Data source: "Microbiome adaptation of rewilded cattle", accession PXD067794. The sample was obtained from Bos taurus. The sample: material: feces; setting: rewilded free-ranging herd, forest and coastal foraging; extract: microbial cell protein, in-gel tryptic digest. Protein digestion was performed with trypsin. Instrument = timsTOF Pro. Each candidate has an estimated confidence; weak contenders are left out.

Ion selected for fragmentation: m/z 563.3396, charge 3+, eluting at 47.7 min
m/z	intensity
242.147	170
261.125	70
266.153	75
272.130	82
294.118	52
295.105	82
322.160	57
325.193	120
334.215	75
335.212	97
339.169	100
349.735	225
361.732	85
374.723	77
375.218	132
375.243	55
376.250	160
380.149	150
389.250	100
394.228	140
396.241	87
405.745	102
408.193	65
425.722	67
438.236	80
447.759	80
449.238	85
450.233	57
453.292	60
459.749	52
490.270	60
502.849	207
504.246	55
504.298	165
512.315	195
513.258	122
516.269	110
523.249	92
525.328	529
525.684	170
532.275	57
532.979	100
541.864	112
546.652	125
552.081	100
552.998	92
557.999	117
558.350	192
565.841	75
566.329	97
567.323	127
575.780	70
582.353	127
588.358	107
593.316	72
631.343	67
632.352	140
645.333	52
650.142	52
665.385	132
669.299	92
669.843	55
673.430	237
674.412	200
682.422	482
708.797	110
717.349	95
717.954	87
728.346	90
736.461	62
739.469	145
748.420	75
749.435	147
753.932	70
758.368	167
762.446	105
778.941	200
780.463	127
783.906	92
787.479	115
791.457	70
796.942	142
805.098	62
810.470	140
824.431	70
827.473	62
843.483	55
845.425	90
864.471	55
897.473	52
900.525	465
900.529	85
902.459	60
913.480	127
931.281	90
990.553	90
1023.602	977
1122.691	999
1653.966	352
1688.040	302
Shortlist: {"NPILQVPVENKVLPK": 0.90}
Formula: C78H134N20O21 | Mass error: -3.7 ppm | Explained intensity: 32% | Cleavages seen: 6 of 14 | Source protein: Uncharacterized protein (LOC786987, A0AAA9SBK1) | Residues: 156-170 | Taxon: Bos taurus | Neutral mass: 1686.997 Da
Peak identities:
1122.69  y10
1023.60  y9
525.33  y14+++
682.42  y12++
349.74  y6++
512.32  y9++
810.47  y7-NH3
665.39  b6
325.19  b3
787.48  y14++
762.45  b7
405.75  y7-NH3++
566.33  b5
990.55  b9